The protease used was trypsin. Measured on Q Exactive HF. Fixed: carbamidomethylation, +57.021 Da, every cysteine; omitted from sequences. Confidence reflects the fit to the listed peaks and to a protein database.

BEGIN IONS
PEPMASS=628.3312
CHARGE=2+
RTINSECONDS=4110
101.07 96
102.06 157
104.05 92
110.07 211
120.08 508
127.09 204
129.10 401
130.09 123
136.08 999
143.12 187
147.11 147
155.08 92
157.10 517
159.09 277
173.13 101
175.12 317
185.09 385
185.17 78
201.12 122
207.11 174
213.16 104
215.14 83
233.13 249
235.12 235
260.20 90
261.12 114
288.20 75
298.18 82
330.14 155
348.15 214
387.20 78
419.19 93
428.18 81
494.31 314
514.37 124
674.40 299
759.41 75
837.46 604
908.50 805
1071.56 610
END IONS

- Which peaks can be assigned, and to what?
  175.12: y1 +R
288.20: y2 +I
514.37: y4 +LL
674.40: y5 +C
837.46: y6 +Y
908.50: y7 +A
1071.56: y8 +Y
185.09: b2 +SP
348.15: b3 +Y
419.19: b4 +A
330.14: b3-H2O
157.10: a2
233.13: int(PY-CO)
261.12: int(PY)
387.20: int(CLL)
136.08: Imm-Y

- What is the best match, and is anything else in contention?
  1) SPYAYCLLIR [confident]

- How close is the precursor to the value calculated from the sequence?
  The computed m/z is 628.3288; the error is therefore +3.8 ppm.

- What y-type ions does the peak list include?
  y1, y2, y4, y5, y6, y7 and y8.

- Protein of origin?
  Coatomer subunit gamma (DPMN_129937, A0A9D4JYQ5), residues 173 to 182.